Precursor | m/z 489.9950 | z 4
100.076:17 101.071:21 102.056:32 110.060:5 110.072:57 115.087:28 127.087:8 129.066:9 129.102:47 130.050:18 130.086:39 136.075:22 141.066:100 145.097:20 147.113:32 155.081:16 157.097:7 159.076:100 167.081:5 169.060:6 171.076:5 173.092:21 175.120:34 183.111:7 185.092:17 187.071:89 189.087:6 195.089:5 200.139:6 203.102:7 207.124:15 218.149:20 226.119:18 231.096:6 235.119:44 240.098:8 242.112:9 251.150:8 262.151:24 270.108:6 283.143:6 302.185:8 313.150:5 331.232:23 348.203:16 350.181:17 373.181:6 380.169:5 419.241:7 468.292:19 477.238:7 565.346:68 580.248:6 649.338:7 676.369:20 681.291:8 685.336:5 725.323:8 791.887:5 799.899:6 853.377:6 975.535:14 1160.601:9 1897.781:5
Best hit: ADATTEAHGQGPQQPHLAK
Posterior probability: 99%
Runners-up: -
Modifications: none
Monoisotopic mass: 1955.9450 Da
Error: +3.0 ppm
Matched intensity: 68%
Organism: Phaeodactylum tricornutum
Precursor neutral mass: 1955.951 Da
Peak labels: 147.113 y1, 218.149 y2, 331.232 y3, 468.292 y4, 565.346 y5, 975.535 y9, 1160.601 y11, 649.338 y12(2+), 799.899 y15(2+), 187.071 b2, 129.102 y1-H2O, 130.086 y1-NH3, 200.139 y2-H2O, 676.369 y6-NH3, 169.060 b2-H2O, 240.098 b3-H2O, 159.076 a2, 127.087 int GP-CO, 145.097 int AT-CO, 155.081 int GP, 173.092 int AT, 185.092 int TT-H2O, 203.102 int TT, 207.124 int PH-CO, 226.119 int PQ, 231.096 int TE, 235.119 int PH, 251.150 int HL, 348.203 int PHL, 380.169 int HGQG, 419.241 int PHLA, 101.071 immonium Q, 102.056 immonium E, 110.072 immonium H

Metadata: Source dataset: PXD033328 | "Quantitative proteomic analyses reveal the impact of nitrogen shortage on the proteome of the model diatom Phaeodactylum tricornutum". The biological source of the sample is Phaeodactylum tricornutum. Experimental condition: strain: Pt1 CCMP2561; material: cells; time: 7 days. The sample was digested using trypsin. Spectra were acquired by HCD fragmentation; the instrument was Q Exactive HF.